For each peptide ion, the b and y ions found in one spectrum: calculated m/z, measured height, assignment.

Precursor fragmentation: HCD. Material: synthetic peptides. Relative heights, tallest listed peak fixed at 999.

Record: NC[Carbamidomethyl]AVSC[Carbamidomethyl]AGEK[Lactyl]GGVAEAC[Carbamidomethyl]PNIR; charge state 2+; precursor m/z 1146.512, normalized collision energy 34
peak_mz:499.299 intensity:999 assignment:y4
peak_mz:175.119 intensity:471 assignment:y1
peak_mz:1143.557 intensity:303 assignment:y11
peak_mz:288.203 intensity:247 assignment:y2

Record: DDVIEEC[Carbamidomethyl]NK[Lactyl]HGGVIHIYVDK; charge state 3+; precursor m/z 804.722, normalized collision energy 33
peak_mz:330.130 intensity:999 assignment:b3
peak_mz:231.061 intensity:711 assignment:b2
peak_mz:524.271 intensity:547 assignment:y4
peak_mz:1100.610 intensity:298 assignment:y10
peak_mz:262.140 intensity:297 assignment:y2
peak_mz:1237.669 intensity:285 assignment:y11
peak_mz:774.414 intensity:234 assignment:y6
peak_mz:637.356 intensity:211 assignment:y5
peak_mz:361.208 intensity:198 assignment:y3
peak_mz:147.113 intensity:183 assignment:y1
peak_mz:887.499 intensity:115 assignment:y7
peak_mz:443.214 intensity:91 assignment:b4
peak_mz:619.338 intensity:90 assignment:y11^2+
peak_mz:776.418 intensity:86 assignment:y13^2+
peak_mz:1043.588 intensity:73 assignment:y9
peak_mz:719.396 intensity:43 assignment:y12^2+
peak_mz:1551.828 intensity:43 assignment:y13
peak_mz:572.256 intensity:41 assignment:b5
peak_mz:986.567 intensity:32 assignment:y8
peak_mz:387.711 intensity:26 assignment:y6^2+
peak_mz:550.809 intensity:26 assignment:y10^2+

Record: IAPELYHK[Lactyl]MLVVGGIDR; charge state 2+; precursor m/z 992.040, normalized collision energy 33
peak_mz:1159.650 intensity:999 assignment:y10
peak_mz:959.534 intensity:896 assignment:y9
peak_mz:1296.709 intensity:890 assignment:y11
peak_mz:899.980 intensity:816 assignment:y15^2+
peak_mz:1459.773 intensity:530 assignment:y12
peak_mz:616.341 intensity:424 assignment:y6
peak_mz:828.494 intensity:413 assignment:y8
peak_mz:517.273 intensity:369 assignment:y5
peak_mz:175.119 intensity:364 assignment:y1
peak_mz:715.410 intensity:362 assignment:y7
peak_mz:648.858 intensity:284 assignment:y11^2+
peak_mz:935.498 intensity:197 assignment:y16^2+
peak_mz:411.224 intensity:179 assignment:b4
peak_mz:786.932 intensity:163 assignment:y13^2+
peak_mz:1024.546 intensity:130 assignment:b8
peak_mz:1798.952 intensity:117 assignment:y15
peak_mz:730.390 intensity:114 assignment:y12^2+
peak_mz:1155.587 intensity:99 assignment:b9
peak_mz:824.430 intensity:98 assignment:b7
peak_mz:1268.671 intensity:92 assignment:b10
peak_mz:1572.857 intensity:82 assignment:y13
peak_mz:1701.899 intensity:73 assignment:y14
peak_mz:524.308 intensity:65 assignment:b5
peak_mz:460.251 intensity:64 assignment:y4
peak_mz:851.453 intensity:58 assignment:y14^2+
peak_mz:687.371 intensity:58 assignment:b6
peak_mz:185.128 intensity:56 assignment:b2
peak_mz:282.181 intensity:55 assignment:b3
peak_mz:1367.739 intensity:51 assignment:b11
peak_mz:290.146 intensity:43 assignment:y2
peak_mz:512.777 intensity:22 assignment:b8^2+